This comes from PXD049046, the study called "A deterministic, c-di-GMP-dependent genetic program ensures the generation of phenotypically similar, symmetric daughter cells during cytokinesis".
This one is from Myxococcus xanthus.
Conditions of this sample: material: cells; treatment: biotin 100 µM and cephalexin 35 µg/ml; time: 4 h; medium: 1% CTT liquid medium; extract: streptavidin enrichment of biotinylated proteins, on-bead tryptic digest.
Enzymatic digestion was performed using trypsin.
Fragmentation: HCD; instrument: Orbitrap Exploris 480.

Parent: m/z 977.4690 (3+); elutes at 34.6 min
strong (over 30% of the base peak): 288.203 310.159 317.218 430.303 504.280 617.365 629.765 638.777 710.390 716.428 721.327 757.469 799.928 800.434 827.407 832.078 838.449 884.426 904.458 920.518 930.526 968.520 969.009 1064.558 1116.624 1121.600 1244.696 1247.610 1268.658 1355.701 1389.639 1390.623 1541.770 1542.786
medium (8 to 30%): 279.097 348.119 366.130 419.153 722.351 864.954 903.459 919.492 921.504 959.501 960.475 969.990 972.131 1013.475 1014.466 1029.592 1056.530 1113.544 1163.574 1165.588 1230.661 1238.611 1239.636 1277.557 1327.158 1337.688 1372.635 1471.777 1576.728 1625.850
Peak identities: 317.218 -> y3 | 430.303 -> y4 | 757.469 -> y8 | 920.518 -> y9 | 1064.558 -> y11 | 1121.600 -> y12 | 1268.658 -> y13 | 1355.701 -> y14 | 1541.770 -> y15 | 1247.610 -> y23(2+) | 832.078 -> y23(3+) | 721.327 -> b5 | 638.777 -> b10(2+) | 1389.639 -> b11 | 1337.688 -> y14-18 | 1238.611 -> y23-18(2+) | 629.765 -> b10-18(2+) | 1542.786 -> y15 M+1
Assignment: YIC(+57.02)HFPQDNTIWSFGSGYGGNVLLGK (0.90)
Formula: C135H192N34O38S | Calculated monoisotopic mass: 2929.3857 Da | Mass error: -0.2 ppm | Matched intensity: 34% | Backbone bonds with an ion: 12 of 25 | From protein: Phosphoenolpyruvate carboxykinase [GTP] (pckG, A0AAE6KWQ7) | Residues whose order the peaks leave open: Y1-C3, H4-F5, P6-T10, S16-G17, G19-V22, L24-K26